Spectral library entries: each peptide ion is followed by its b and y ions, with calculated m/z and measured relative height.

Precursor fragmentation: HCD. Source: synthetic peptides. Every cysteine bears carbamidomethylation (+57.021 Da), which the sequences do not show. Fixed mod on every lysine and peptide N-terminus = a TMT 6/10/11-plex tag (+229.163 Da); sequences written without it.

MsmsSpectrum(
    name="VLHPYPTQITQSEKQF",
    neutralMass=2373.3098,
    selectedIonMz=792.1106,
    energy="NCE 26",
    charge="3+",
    peaks=[(290.194, 4, "b3++"), (338.721, 4, "b4++"), (420.252, 15, "b5++"), (519.303, 12, "b7++"), (548.795, 8, "y7++"), (579.382, 62, "b3"), (583.332, 54, "b8++"), (639.874, 35, "b9++"), (651.403, 23, "y3"), (690.398, 15, "b10++"), (754.427, 12, "b11++"), (768.417, 27, "y11++"), (780.445, 38, "y4"), (797.943, 8, "b12++"), (839.498, 100, "b5"), (867.477, 58, "y5"), (995.536, 35, "y6"), (1037.598, 8, "b7"), (1041.093, 15, "b14++"), (1096.584, 58, "y7"), (1165.657, 15, "b8"), (1209.668, 15, "y8"), (1278.741, 4, "b9")]
)

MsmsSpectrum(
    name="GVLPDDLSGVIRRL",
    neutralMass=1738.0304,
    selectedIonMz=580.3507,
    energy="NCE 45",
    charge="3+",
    peaks=[(287.192, 26, "b1"), (288.203, 10, "y2"), (386.260, 88, "b2"), (400.759, 44, "y7++"), (444.304, 4, "y3"), (457.301, 26, "y8++"), (499.344, 100, "b3"), (514.814, 10, "y9++"), (557.388, 1, "y4"), (620.854, 9, "y11++"), (677.396, 2, "y12++"), (711.424, 19, "b5"), (713.478, 3, "y6"), (726.425, 1, "b12++"), (726.930, 2, "y13++"), (800.510, 6, "y7"), (826.451, 43, "b6"), (913.594, 2, "y8"), (1028.621, 2, "y9"), (1083.588, 1, "b9"), (1240.701, 2, "y11")]
)

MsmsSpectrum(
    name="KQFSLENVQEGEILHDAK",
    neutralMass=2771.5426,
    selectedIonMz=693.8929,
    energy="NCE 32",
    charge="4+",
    peaks=[(350.203, 62, "y4++"), (376.276, 19, "y1"), (406.745, 19, "y5++"), (447.313, 44, "y2"), (463.287, 12, "y6++"), (475.297, 6, "b4++"), (531.839, 6, "b5++"), (556.319, 6, "y8++"), (562.340, 62, "y3"), (596.361, 19, "b6++"), (653.382, 50, "b7++"), (699.399, 62, "y4"), (702.916, 50, "b8++"), (737.744, 12, "b15+++"), (766.945, 44, "b9++"), (776.086, 19, "b16+++"), (812.483, 25, "y5"), (831.467, 25, "b10++"), (859.978, 25, "b11++"), (924.499, 100, "b12++"), (981.041, 31, "b13++"), (1037.583, 12, "b14++")]
)

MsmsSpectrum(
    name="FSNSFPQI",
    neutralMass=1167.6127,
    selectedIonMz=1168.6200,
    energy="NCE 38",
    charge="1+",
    peaks=[(260.160, 6, "y2"), (357.213, 16, "y3"), (377.239, 45, "b1"), (464.271, 33, "b2"), (578.314, 79, "b3"), (665.346, 100, "b4"), (812.414, 29, "b5"), (909.467, 3, "b6"), (1037.525, 4, "b7")]
)

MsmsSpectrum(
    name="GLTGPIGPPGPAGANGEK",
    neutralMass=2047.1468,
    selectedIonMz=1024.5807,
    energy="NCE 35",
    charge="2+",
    peaks=[(287.192, 16, "b1"), (376.276, 38, "y1"), (400.276, 29, "b2"), (501.323, 39, "b3"), (505.318, 10, "y2"), (558.345, 58, "b4"), (562.340, 23, "y3"), (563.806, 8, "y10++"), (612.333, 54, "y11++"), (640.843, 20, "y12++"), (655.398, 13, "b5"), (676.383, 20, "y4"), (745.912, 11, "y14++"), (747.420, 11, "y5"), (768.482, 70, "b6"), (774.423, 8, "y15++"), (804.441, 27, "y6"), (825.503, 100, "b7"), (875.478, 4, "y7"), (922.556, 11, "b8"), (972.531, 31, "y8"), (1029.553, 19, "y9"), (1076.630, 12, "b10"), (1126.605, 49, "y10"), (1223.658, 63, "y11"), (1244.720, 10, "b12"), (1280.680, 59, "y12"), (1490.816, 9, "y14"), (1547.838, 12, "y15"), (1648.886, 8, "y16"), (1672.886, 6, "b17")]
)

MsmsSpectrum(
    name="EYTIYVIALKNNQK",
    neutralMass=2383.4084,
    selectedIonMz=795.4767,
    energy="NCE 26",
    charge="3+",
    peaks=[(359.213, 64, "b1"), (376.276, 70, "y1"), (504.334, 24, "y2"), (522.276, 20, "b2"), (545.343, 35, "y5++"), (601.885, 34, "y6++"), (618.377, 27, "y3"), (623.324, 24, "b3"), (637.403, 59, "y7++"), (693.945, 42, "y8++"), (732.420, 73, "y4"), (736.408, 49, "b4"), (743.479, 65, "y9++"), (825.011, 69, "y10++"), (827.005, 100, "b10++"), (881.553, 29, "y11++"), (884.026, 21, "b11++"), (899.471, 29, "b5"), (932.077, 29, "y12++"), (941.048, 14, "b12++"), (998.540, 39, "b6"), (1005.077, 27, "b13++"), (1013.609, 52, "y13++"), (1089.678, 21, "y5"), (1111.624, 21, "b7")]
)

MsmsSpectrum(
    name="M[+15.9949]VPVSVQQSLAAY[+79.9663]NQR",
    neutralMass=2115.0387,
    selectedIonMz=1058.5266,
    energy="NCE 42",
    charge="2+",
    peaks=[(175.119, 42, "y1"), (303.178, 16, "y2"), (377.206, 100, "b1"), (417.220, 10, "y3"), (476.274, 23, "b2"), (573.327, 2, "b3"), (660.250, 7, "y4"), (672.395, 6, "b4"), (731.287, 11, "y5"), (759.427, 5, "b5"), (802.324, 17, "y6"), (858.496, 4, "b6"), (915.408, 9, "y7"), (986.554, 10, "b7"), (1002.440, 15, "y8"), (1357.626, 5, "y11"), (1444.658, 5, "y12"), (1640.779, 9, "y14")]
)

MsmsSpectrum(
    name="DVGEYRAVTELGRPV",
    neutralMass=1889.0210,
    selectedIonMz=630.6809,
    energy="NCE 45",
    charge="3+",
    peaks=[(118.086, 1, "y1"), (215.139, 100, "y2"), (345.197, 56, "b1"), (371.240, 4, "y3"), (428.262, 12, "y4"), (444.266, 22, "b2"), (475.251, 16, "b6++"), (501.287, 37, "b3"), (510.769, 5, "b7++"), (541.346, 24, "y5"), (549.325, 2, "y10++"), (560.303, 5, "b8++"), (610.827, 7, "b9++"), (630.330, 83, "b4"), (630.857, 20, "y11++"), (670.388, 11, "y6"), (675.349, 35, "b10++"), (723.889, 15, "y13++"), (731.891, 5, "b11++"), (760.401, 9, "b12++"), (771.436, 31, "y7"), (773.423, 19, "y14++"), (793.393, 15, "b5"), (870.504, 12, "y8"), (941.541, 20, "y9")]
)

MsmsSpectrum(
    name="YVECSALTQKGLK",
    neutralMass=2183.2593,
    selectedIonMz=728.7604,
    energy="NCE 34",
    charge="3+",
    peaks=[(376.276, 88, "y1"), (393.234, 100, "b1"), (452.323, 24, "y4++"), (489.360, 12, "y2"), (492.302, 51, "b2"), (516.352, 30, "y5++"), (546.381, 79, "y3"), (566.876, 62, "y6++"), (621.345, 48, "b3"), (623.418, 26, "y7++"), (658.937, 23, "y8++"), (702.453, 26, "y9++"), (781.375, 18, "b4"), (782.468, 71, "y10++"), (819.950, 52, "b10++"), (846.990, 77, "y11++"), (848.461, 26, "b11++"), (868.407, 21, "b5"), (896.524, 87, "y12++"), (903.639, 11, "y4"), (905.003, 20, "b12++"), (939.444, 32, "b6"), (1031.698, 12, "y5"), (1052.528, 21, "b7"), (1132.745, 14, "y6"), (1153.576, 11, "b8")]
)

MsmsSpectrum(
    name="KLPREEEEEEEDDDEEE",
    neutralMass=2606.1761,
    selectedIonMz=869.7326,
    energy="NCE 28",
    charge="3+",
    peaks=[(148.060, 28, "y1"), (277.103, 18, "y2"), (350.760, 7, "b2++"), (406.146, 5, "y3"), (477.337, 5, "b4++"), (521.173, 3, "y4"), (541.858, 3, "b5++"), (587.428, 3, "b1"), (606.379, 8, "b6++"), (670.901, 8, "b7++"), (700.512, 3, "b2"), (799.943, 28, "b9++"), (880.269, 3, "y7"), (928.986, 58, "b11++"), (986.499, 38, "b12++"), (1044.013, 42, "b13++"), (1101.526, 78, "b14++"), (1166.047, 100, "b15++"), (1230.569, 33, "b16++")]
)